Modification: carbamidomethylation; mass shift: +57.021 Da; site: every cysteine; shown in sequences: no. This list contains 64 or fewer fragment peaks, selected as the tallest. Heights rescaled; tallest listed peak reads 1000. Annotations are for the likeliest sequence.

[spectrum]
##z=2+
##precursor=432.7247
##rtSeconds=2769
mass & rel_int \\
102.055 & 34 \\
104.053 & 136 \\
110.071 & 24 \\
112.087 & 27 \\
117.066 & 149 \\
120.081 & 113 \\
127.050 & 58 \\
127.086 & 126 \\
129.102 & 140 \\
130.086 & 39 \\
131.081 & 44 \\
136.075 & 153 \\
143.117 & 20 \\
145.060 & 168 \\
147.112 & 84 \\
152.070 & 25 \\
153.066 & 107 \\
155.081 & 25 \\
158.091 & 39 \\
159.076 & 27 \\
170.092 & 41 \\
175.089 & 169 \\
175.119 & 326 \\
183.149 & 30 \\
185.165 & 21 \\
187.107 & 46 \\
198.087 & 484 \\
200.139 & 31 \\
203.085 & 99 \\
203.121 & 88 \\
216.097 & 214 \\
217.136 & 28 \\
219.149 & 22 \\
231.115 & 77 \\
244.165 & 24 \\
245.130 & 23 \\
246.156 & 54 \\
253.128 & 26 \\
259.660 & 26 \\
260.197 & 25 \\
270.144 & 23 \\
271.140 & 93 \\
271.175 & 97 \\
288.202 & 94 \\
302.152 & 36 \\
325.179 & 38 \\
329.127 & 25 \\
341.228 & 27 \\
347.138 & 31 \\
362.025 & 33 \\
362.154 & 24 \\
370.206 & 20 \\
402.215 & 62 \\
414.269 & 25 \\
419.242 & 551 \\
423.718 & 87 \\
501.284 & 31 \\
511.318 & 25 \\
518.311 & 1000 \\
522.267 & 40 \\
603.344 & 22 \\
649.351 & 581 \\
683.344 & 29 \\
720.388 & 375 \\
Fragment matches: 175.119 [y1 +R]; 288.202 [y2 +I]; 419.242 [y3 +M]; 518.311 [y4 +V]; 259.660 [y4++]; 649.351 [y5 +M]; 325.179 [y5++]; 720.388 [y6 +A]; 145.060 [b2 +GS]; 216.097 [b3 +A]; 347.138 [b4 +M]; 158.091 [y1-NH3]; 271.175 [y2-NH3]; 402.215 [y3-NH3]; 501.284 [y4-NH3]; 127.050 [b2-H2O]; 198.087 [b3-H2O]; 329.127 [b4-H2O]; 117.066 [a2]; 423.718 [prec-H2O++]; 131.081 [internal SA-CO]; 159.076 [internal SA]; 175.089 [internal AM-CO]; 203.085 [internal AM]; 203.121 [internal MV-CO]; 217.136 [internal MI-CO]; 231.115 [internal MV]; 245.130 [internal MI]; 302.152 [internal AMV]; 362.154 [internal MVM]; 104.053 [imm. M]; 112.087 [imm. R-NH3]
Best hit: GSAMVMIR (confidence 0.99)
Modified residues: none
Molecular formula: C35H65N11O10S2
Precursor error: -1.0 ppm
Matched intensity: 77%
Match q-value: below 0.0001
Neutral mass: 863.435 Da

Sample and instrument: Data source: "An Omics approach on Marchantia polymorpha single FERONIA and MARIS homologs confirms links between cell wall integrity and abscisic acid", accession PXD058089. Species sampled: Marchantia polymorpha. Proteins were subjected to digestion with trypsin. Fragmentation by HCD; spectra measured on Q Exactive Plus.